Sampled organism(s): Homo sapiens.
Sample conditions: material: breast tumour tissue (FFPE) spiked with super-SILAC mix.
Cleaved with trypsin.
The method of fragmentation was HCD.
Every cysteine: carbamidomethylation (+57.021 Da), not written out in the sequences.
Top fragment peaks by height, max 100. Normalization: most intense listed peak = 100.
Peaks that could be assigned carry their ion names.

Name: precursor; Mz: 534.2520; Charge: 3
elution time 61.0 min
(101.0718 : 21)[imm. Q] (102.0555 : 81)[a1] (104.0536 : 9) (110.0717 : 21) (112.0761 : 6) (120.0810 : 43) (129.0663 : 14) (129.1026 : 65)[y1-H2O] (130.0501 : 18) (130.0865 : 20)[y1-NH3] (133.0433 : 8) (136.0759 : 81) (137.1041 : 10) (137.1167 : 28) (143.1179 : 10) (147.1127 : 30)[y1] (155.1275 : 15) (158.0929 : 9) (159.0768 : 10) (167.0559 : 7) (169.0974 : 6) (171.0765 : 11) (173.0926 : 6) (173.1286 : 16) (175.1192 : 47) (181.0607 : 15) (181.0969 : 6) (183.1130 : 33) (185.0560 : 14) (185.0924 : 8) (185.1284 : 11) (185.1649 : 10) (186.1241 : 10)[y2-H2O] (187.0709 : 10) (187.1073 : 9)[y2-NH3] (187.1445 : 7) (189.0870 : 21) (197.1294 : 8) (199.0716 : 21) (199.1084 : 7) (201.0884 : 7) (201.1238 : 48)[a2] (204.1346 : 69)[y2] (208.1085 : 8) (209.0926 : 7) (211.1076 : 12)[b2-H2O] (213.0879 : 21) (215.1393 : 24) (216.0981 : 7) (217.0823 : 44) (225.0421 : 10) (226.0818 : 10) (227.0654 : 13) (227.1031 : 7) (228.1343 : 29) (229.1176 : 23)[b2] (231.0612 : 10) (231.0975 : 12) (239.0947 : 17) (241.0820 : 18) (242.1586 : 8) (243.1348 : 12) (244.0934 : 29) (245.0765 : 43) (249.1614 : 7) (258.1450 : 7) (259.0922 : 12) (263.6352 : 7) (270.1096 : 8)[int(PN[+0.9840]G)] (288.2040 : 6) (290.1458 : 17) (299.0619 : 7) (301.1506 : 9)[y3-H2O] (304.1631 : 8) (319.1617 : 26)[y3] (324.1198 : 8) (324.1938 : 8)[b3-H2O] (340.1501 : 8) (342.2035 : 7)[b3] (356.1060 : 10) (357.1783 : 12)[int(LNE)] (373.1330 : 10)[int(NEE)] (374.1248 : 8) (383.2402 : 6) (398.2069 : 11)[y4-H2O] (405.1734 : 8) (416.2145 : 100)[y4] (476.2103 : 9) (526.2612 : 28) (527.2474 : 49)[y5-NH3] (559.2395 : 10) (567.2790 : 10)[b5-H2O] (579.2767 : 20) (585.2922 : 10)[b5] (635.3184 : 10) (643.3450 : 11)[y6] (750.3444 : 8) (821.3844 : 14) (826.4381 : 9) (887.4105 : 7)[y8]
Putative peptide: EVLNEEDEVQPN[+0.9840]GK - 0.99
Chemical formula: C66H105N17O29; Theoretical neutral mass: 1599.7264 Da; Mass error: +4.8 ppm; Cleavages seen: 9 of 13; Species: Homo sapiens; Precursor neutral mass: 1599.734 Da; Order not fixed by the main ion series: E1-V2, N4-E5, D7-E8, V9-Q10